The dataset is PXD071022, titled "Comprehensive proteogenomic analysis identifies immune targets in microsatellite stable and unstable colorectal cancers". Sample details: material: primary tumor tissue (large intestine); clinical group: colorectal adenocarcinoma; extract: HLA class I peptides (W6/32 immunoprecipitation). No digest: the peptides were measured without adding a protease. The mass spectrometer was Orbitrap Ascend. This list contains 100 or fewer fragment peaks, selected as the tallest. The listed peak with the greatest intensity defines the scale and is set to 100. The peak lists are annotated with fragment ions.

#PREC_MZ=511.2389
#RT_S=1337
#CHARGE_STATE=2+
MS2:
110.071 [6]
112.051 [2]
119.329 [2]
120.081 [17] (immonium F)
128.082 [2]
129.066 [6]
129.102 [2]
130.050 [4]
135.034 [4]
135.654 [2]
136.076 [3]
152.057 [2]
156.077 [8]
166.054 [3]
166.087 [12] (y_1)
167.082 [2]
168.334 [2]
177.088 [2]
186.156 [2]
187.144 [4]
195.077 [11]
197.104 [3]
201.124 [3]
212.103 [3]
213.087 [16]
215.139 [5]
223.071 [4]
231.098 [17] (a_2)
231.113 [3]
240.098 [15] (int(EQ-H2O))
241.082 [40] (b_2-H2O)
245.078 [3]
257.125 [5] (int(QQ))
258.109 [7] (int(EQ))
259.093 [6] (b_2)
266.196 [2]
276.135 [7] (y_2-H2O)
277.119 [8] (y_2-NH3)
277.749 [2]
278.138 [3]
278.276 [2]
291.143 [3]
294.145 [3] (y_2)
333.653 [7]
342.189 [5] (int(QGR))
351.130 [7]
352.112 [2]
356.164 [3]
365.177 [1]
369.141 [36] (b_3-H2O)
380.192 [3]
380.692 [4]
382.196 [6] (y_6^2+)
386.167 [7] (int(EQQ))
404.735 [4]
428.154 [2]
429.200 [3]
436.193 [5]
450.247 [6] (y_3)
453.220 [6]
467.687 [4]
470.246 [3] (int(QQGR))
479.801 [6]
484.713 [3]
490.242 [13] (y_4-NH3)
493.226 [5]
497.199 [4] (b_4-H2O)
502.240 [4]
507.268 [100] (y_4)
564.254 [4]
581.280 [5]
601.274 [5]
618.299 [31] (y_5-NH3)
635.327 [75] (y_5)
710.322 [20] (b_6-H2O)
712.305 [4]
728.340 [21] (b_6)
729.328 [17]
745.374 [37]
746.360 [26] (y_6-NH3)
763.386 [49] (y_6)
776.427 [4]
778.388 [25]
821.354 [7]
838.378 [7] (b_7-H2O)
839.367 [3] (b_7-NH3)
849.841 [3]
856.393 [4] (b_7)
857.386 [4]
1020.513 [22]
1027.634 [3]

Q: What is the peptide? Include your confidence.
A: EEQQGRQF - near certain, 99%

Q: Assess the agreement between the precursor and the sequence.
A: Since the calculated m/z is 511.2385, the error works out to +0.8 ppm.